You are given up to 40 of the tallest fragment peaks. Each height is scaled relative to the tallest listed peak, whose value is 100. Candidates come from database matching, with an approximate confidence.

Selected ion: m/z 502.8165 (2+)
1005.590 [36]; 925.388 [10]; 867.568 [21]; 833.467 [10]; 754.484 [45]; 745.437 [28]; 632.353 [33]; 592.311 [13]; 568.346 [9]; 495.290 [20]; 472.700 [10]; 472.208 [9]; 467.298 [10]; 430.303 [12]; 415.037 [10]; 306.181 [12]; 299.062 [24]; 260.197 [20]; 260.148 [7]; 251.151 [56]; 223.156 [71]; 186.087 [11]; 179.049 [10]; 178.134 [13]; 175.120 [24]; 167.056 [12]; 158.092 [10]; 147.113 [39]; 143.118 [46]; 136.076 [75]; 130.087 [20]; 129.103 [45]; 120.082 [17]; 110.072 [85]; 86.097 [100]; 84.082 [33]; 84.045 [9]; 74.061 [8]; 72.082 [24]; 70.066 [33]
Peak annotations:
| m/z | ion |
|---|---|
| 147.11 | y(1) |
| 260.20 | y(2) |
| 430.30 | y(4) |
| 754.48 | y(8) |
| 867.57 | y(9) |
| 251.15 | b(2) |
| 632.35 | b(7) |
| 745.44 | b(8) |
| 129.10 | y(1)-H2O |
| 130.09 | y(1)-NH3 |
| 223.16 | a(2) |
| 70.07 | imm(P) |
| 84.08 | imm(K-NH3) |
| 86.10 | imm(L/I) |
| 110.07 | imm(H) |
Matches:
* HLGGPIGLLK [0.99]
Modified residues: none
Precursor error: +0.6 ppm
Share of listed intensity explained: 59%
Bonds covered: 6 of 9
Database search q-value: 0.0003
Neutral mass: 1003.618 Da
Order taken from the database: G3-I6

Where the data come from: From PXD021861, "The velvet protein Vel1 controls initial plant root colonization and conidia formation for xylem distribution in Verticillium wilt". Material from Verticillium dahliae JR2 was analysed. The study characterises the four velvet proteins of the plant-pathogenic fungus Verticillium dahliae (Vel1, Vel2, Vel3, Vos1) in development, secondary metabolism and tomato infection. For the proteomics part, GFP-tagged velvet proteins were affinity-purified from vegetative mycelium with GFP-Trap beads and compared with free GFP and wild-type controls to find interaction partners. Experimental condition: strain: JR2; material: mycelium; medium: potato dextrose medium; time: 72 h growth; extract: GFP-Trap affinity pull-down. Peptides were produced with trypsin as the protease. The spectra were recorded on Q Exactive HF. Fragments with a clear isotope pattern were recalculated as singly charged ions.